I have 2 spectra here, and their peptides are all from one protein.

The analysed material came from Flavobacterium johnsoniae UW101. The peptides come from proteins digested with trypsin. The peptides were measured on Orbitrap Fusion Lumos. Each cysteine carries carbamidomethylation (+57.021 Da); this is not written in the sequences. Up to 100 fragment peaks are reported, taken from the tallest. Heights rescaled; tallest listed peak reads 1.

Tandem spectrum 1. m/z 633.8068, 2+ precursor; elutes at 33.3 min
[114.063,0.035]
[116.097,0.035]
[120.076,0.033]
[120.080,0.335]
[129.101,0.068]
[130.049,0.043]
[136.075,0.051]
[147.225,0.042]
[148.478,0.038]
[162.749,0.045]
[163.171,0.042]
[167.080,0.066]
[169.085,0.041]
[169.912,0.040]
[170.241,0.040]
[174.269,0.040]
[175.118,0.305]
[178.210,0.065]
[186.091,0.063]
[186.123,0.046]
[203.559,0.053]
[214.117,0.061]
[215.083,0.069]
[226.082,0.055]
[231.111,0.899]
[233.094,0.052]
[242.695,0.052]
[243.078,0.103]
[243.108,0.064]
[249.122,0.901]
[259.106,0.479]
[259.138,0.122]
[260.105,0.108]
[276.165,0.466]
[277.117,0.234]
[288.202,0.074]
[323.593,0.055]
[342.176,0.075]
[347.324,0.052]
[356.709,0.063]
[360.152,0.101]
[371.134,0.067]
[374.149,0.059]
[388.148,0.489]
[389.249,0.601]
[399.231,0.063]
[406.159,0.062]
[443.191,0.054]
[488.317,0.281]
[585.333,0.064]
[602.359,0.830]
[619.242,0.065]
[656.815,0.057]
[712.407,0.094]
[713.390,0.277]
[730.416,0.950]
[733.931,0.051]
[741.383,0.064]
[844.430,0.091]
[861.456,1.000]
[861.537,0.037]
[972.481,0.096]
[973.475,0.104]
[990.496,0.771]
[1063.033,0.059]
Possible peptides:
1. EFEMQNVITR (secure)
Peaks accounted for: F immonium 120.080, y1+ 175.118, internal NV-CO 186.123, internal NV 214.117, internal QN 243.108, a2+ 249.122, b2-H2O+ 259.106, y2-NH3+ 259.138, internal MQ 260.105, y2+ 276.165, b2+ 277.117, internal QNV 342.176, y6-H2O++ 356.709, internal MQN 374.149, b3-H2O+ 388.148, y3+ 389.249, b3+ 406.159, y4+ 488.317, y5-NH3+ 585.333, y5+ 602.359, y6-H2O+ 712.407, y6-NH3+ 713.390, y6+ 730.416, y7-NH3+ 844.430, y7+ 861.456, y8-H2O+ 972.481, y8-NH3+ 973.475, y8+ 990.496

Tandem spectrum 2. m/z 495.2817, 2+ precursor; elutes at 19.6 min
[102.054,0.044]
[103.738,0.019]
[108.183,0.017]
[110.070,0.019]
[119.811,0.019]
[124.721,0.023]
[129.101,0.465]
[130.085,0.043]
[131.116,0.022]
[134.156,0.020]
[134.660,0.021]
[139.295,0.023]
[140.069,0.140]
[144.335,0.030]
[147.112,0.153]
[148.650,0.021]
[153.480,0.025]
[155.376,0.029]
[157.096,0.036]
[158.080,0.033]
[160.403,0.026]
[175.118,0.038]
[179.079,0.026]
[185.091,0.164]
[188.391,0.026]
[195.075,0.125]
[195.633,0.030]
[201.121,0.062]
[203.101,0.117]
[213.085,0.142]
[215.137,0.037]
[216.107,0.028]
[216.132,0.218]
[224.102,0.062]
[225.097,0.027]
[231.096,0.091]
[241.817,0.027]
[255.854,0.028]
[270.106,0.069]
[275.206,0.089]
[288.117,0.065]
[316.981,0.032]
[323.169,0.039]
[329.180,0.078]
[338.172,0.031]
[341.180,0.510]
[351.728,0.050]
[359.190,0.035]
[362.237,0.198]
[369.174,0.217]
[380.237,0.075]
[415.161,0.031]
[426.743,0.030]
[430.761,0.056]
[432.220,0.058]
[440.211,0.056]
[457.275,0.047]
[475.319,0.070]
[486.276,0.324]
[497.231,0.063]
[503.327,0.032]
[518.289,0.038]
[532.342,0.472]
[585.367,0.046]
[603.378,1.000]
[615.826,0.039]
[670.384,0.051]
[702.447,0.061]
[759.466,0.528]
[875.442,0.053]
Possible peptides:
1. ETGVAGLSKK (secure)
Peaks accounted for: a1+ 102.054, y1-H2O+ 129.101, y1-NH3+ 130.085, y1+ 147.112, internal GV 157.096, internal LS 201.121, a2+ 203.101, b2-H2O+ 213.085, internal SK 216.132, b2+ 231.096, b3-H2O+ 270.106, y2+ 275.206, b3+ 288.117, internal TGVA 329.180, y7++ 351.728, y3+ 362.237, b4-H2O+ 369.174, y8++ 380.237, y9++ 430.761, b5-H2O+ 440.211, y4+ 475.319, prec-H2O++ 486.276, b6-H2O+ 497.231, y5+ 532.342, y6-H2O+ 585.367, y6+ 603.378, y7+ 702.447, y8+ 759.466

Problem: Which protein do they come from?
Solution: Aminopeptidase N (Fjoh_1551, A5FJN6).

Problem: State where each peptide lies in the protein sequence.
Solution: EFEMQNVITR (352-361), ETGVAGLSKK (492-501).

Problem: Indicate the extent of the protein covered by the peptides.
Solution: They account for 20 of the protein's 615 residues (3%).